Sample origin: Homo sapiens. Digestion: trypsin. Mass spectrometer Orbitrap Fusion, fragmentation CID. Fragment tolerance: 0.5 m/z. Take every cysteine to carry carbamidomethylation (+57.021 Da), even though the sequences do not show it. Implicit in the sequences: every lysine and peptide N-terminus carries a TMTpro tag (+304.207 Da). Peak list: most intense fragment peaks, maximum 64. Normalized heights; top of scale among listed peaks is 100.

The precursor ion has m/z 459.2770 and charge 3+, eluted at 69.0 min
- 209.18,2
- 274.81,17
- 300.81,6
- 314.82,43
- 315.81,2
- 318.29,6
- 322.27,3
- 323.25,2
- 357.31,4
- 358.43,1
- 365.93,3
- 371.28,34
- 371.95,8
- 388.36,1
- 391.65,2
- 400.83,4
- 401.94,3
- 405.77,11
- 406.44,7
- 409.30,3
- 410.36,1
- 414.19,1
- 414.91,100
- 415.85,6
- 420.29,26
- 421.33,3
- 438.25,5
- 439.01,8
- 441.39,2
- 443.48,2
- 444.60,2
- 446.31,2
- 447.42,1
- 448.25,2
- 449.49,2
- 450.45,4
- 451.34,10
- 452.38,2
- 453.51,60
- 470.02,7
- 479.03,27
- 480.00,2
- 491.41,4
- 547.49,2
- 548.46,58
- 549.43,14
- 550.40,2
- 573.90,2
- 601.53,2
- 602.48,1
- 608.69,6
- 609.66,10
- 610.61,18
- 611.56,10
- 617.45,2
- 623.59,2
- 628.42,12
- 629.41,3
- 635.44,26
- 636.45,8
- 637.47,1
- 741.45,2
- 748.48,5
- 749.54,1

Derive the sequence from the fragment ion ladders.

The precursor ion at m/z 459.2770 carries charge 3+, so its neutral mass is 1374.809 Da.

y series (read from the C-terminus; start 19.018, water plus a proton):
y1 451.34: +432.32 = K(+304.21)
y2 548.46: +97.12 = P
y3 635.44: +86.98 = S
y4 748.48: +113.04 = L/I
Remaining mass between the last y ion and MH+: 627.34 = a gap (could be C(+57.02) + Y, or H + W, after taking off the terminal +304.21, in either order)

The b ladder begins at 1.007 (a proton) and is read from the N-terminus:
b1 420.29: +419.28 = D with the terminal +304.21
b2 491.41: +71.12 = A
b3 628.42: +137.01 = H

DAHLSPK is the matched peptide, and its calculated mass is 1374.812 Da. The masses do not tell L from I, so that choice is not read from the ladders.

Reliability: 0.99
Labelled peaks:
274.81	y2^2
314.82	b3^2
318.29	y3^2
371.28	b4^2
405.77	b5-18^2
414.91	b5^2
420.29	b1
421.33	b1 isotope
451.34	y1
452.38	y1 isotope
453.51	p-18^3
479.03	y6^2
491.41	b2
548.46	y2
549.43	y2 isotope
628.42	b3
629.41	b3 isotope
635.44	y3
636.45	y3 isotope
748.48	y4
749.54	y4 isotope